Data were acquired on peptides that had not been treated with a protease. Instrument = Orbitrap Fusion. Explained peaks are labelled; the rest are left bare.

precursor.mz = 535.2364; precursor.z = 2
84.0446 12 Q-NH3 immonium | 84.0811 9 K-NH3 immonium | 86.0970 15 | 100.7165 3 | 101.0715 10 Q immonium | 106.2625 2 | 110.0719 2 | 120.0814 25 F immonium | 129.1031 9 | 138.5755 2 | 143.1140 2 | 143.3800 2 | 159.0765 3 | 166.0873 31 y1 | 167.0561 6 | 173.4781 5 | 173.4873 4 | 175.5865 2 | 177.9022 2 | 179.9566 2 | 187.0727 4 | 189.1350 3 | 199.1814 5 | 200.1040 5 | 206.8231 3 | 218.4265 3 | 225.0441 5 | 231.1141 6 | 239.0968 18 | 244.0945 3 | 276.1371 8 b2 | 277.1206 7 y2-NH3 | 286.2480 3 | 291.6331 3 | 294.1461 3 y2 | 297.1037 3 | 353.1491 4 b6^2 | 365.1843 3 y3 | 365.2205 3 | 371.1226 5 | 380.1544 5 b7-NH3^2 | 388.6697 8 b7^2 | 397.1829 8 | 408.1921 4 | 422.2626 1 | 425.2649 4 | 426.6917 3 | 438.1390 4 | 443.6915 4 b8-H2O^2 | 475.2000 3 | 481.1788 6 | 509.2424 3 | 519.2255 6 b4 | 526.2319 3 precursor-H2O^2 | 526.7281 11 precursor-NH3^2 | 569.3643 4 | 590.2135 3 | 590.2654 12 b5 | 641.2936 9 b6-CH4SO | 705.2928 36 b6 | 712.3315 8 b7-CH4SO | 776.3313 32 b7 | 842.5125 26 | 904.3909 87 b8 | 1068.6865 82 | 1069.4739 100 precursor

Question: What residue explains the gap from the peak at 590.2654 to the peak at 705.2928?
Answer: The interval measures 115.0274 and matches aspartate (D), residue mass 115.0269.

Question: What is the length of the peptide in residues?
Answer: 9 residues in total.

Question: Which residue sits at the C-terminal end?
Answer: F, that is, phenylalanine.

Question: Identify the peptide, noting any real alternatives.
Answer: KM[Oxidation]DQADAQF, 99%